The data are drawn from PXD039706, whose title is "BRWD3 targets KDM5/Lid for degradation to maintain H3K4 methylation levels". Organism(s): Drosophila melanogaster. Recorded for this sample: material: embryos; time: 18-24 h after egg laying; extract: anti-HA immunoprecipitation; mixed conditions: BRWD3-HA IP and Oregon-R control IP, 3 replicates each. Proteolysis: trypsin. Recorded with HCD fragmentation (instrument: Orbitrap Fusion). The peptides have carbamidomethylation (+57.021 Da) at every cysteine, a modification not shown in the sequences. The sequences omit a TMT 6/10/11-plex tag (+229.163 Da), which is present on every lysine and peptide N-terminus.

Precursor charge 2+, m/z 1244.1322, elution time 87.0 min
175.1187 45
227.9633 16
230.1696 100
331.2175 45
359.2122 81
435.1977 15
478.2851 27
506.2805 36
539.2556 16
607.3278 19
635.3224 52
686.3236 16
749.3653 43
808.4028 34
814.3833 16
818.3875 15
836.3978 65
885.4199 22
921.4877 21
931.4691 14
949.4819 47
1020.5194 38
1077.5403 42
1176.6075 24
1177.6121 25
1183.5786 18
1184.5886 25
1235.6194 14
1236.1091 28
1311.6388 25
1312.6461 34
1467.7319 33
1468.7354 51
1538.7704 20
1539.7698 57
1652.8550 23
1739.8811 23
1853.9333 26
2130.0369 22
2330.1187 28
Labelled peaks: {"y(1) +R": 175.1187, "y(4) +SNY": 539.2556, "y(5) +F": 686.3236, "y(6) +Q": 814.3833, "y(7) +A": 885.4199, "y(10) +GQL": 1183.5786, "y(11) +Q": 1311.6388, "y(13) +GV": 1467.7319, "y(14) +A": 1538.7704, "b(1) +E": 359.2122, "b(2) +F": 506.2805, "b(3) +E": 635.3224, "b(4) +N": 749.3653, "b(5) +S": 836.3978, "b(6) +L": 949.4819, "b(7) +A": 1020.5194, "b(8) +G": 1077.5403, "b(9) +V": 1176.6075, "y(3)-NH3": 435.1977, "b(5)-H2O": 818.3875, "b(6)-H2O": 931.4691, "a(1)": 331.2175, "a(2)": 478.2851, "a(3)": 607.3278, "a(5)": 808.4028, "a(6)": 921.4877, "parent-NH3^2": 1235.6194, "whole tag": 230.1696, "b(9) M+1": 1177.6121, "y(10) M+1": 1184.5886, "y(11) M+1": 1312.6461, "y(13) M+1": 1468.7354}
Ranking:
1. EFENSLAGVQGQLAQFSNYR (0.99)
Monoisotopic mass: 2486.2393 Da
Cleavages seen: 15 of 19
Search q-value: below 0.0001
Protein: Spectrin beta chain (beta-Spec, Q00963)
Species: Drosophila melanogaster
Residues whose order the peaks leave open: G11-L13, S17-Y19